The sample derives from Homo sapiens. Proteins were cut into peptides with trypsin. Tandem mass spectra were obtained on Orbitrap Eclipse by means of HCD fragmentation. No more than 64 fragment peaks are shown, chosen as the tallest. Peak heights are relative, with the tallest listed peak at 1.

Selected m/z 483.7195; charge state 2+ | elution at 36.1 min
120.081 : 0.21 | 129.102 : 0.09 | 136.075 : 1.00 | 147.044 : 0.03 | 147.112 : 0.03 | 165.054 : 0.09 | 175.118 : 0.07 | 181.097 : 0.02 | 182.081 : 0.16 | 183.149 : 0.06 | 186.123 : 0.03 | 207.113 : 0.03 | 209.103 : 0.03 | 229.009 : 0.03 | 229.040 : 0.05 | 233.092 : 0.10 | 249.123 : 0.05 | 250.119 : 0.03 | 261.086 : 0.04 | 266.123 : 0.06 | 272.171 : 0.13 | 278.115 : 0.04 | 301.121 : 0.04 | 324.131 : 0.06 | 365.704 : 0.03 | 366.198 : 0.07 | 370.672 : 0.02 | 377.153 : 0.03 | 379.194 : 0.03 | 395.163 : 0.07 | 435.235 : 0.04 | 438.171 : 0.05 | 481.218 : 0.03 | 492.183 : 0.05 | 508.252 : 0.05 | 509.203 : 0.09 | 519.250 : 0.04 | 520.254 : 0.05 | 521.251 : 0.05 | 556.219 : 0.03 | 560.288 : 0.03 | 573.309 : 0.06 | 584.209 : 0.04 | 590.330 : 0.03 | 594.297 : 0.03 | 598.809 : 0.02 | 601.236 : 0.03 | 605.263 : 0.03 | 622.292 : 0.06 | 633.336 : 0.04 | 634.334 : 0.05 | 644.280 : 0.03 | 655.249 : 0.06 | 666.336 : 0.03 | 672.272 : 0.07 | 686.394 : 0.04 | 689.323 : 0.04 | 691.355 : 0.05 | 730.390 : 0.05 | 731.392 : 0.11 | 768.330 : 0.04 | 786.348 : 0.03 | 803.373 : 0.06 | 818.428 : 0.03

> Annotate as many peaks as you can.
[(136.075, "Imm-Y"), (182.081, "y1"), (209.103, "HA internal"), (250.119, "a2"), (261.086, "b2-NH3"), (266.123, "GHA internal"), (278.115, "b2"), (301.121, "b5++"), (324.131, "EGH internal"), (366.198, "y3"), (438.171, "NEGH internal"), (560.288, "y5"), (584.209, "b5-NH3"), (601.236, "b5"), (644.280, "a6"), (655.249, "b6-NH3"), (672.272, "b6"), (689.323, "y6"), (768.330, "b7-NH3"), (786.348, "y7-NH3"), (803.373, "y7")]

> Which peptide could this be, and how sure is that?
YNEGHALY
Reliability: 0.99

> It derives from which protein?
Ras-specific guanine nucleotide-releasing factor 2 (RASGRF2, O14827), residues 7 to 14.